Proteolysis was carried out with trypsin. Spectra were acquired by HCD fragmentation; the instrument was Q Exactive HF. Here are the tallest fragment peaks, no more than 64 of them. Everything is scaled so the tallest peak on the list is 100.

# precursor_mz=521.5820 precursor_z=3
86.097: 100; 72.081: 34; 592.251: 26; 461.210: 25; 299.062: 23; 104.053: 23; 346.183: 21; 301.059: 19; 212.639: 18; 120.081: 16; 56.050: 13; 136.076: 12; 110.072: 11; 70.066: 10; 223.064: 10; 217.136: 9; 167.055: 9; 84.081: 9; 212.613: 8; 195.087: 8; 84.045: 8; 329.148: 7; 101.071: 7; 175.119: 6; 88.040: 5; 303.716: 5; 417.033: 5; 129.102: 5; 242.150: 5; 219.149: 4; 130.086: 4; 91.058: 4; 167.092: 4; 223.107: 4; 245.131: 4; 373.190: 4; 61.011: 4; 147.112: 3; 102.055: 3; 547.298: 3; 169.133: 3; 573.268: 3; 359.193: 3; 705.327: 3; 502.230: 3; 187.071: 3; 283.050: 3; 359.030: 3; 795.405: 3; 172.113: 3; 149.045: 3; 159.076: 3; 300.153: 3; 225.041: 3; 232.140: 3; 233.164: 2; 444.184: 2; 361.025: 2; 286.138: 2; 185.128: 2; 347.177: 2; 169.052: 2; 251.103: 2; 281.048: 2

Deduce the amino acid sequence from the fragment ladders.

For precursor m/z 521.5820 and charge 3+: neutral mass 1561.724 Da.

y series from the C-terminal end, starting value H2O + H+ (19.018):
y1 175.119: +156.101 = R
y2 232.140: +57.021 = G
y3 346.183: +114.043 = N
y4 461.210: +115.027 = D
y5 592.251: +131.041 = M
y6 705.327: +113.076 = L/I
Between the last y ion and the whole peptide (MH+): 857.40 = residues not identified by this step

b series from the N-terminal end, starting value H+ (1.007):
b2 245.131: +244.124 = possibly F + P, or L/I + M
b3 373.190: +128.059 = Q
b4 502.230: +129.040 = E
b5 573.268: +71.038 = A

Between the cleavages of b 573.268 and y 705.327, by the precursor mass: 285.14 = possibly E + R, or V + W

Putting the steps together: (244.124 Da)QEA(285.14 Da)LMDNGR. This is not a full sequence. Mass does not tell L from I, so L stands for either.

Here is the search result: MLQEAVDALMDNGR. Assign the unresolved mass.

The gap of 244.124 is ML, calculated 244.125.
The gap of 285.14 is VDA, calculated 285.132.
Its calculated mass is 1561.723 Da, and the precursor gives 1561.724.

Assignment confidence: high
Identified fragments: y1 175.119, y2 232.140, y3 346.183, y4 461.210, y5 592.251, y6 705.327, b2 245.131, b3 373.190, b4 502.230, b5 573.268, y4-NH3 444.184, a2 217.136, internal DA-CO 159.076, internal AL 185.128, internal DA 187.071, internal LQ 242.150, internal AVD 286.138, internal EAV 300.153, imm. V 72.081, imm. E-H2O 84.045, imm. L/I 86.097, imm. D 88.040, imm. Q 101.071, imm. E 102.055, imm. M 104.053